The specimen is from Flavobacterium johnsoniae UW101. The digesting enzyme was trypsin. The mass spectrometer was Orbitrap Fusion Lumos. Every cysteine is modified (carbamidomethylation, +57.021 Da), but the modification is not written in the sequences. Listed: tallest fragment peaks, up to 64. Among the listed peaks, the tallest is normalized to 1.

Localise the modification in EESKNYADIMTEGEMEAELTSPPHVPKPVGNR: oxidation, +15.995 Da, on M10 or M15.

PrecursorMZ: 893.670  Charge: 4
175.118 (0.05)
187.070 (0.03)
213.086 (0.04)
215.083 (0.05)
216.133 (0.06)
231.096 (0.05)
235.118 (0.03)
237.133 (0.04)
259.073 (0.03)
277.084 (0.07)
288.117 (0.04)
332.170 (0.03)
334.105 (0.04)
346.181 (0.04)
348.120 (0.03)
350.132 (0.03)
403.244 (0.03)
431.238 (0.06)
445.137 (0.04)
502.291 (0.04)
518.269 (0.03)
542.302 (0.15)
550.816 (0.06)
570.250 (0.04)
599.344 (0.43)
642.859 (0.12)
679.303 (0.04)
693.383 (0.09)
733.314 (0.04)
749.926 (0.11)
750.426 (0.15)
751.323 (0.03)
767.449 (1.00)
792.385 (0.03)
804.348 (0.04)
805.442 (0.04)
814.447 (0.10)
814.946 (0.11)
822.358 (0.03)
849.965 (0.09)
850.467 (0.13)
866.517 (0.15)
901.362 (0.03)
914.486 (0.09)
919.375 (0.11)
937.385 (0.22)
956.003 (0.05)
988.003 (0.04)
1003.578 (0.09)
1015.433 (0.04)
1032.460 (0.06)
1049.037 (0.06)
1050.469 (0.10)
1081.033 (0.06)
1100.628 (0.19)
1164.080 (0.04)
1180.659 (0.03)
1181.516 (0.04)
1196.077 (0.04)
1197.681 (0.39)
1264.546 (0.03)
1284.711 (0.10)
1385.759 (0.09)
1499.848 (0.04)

The site of modification is M15; the peptide is EESKNYADIMTEGEM[Oxidation]EAELTSPPHVPKPVGNR. The site that agrees with y20 2+ at 1081.033, b10 at 1181.516 and y22 2+ at 1196.077 is M15 and not M10.

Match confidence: 99%
Ion assignments: {"y1": 175.118, "internal AD": 187.070, "internal SK": 216.133, "a2": 231.096, "internal PH": 235.118, "internal HV": 237.133, "internal EM[Oxidation]-H2O": 259.073, "internal EM[Oxidation]": 277.084, "internal TEG": 288.117, "internal PPH": 332.170, "internal GEM[Oxidation]": 334.105, "y3": 346.181, "internal M[Oxidation]EA": 348.120, "internal YAD": 350.132, "internal PPHV": 431.238, "y9 2+": 502.291, "y5": 542.302, "y10 2+": 550.816, "b5-H2O": 570.250, "y11 2+": 599.344, "y12 2+": 642.859, "y13 2+": 693.383, "b6-H2O": 733.314, "y14 2+": 749.926, "y7-NH3": 750.426, "b6": 751.323, "y7": 767.449, "b7-H2O": 804.348, "y15-H2O 2+": 805.442, "y15 2+": 814.447, "y15 2+ isotope": 814.946, "b7": 822.358, "y16 2+": 849.965, "y16 2+ isotope": 850.467, "y8": 866.517, "y17 2+": 914.486, "b8-H2O": 919.375, "b8": 937.385, "y18-CH4SO 2+": 956.003, "y18 2+": 988.003, "y9": 1003.578, "b9-H2O": 1032.460, "y20-CH4SO 2+": 1049.037, "b9": 1050.469, "y20 2+": 1081.033, "y10": 1100.628, "y22-CH4SO 2+": 1164.080, "y11-NH3": 1180.659, "b10": 1181.516, "y22 2+": 1196.077, "y11": 1197.681, "b11-H2O": 1264.546, "y12": 1284.711, "y13": 1385.759}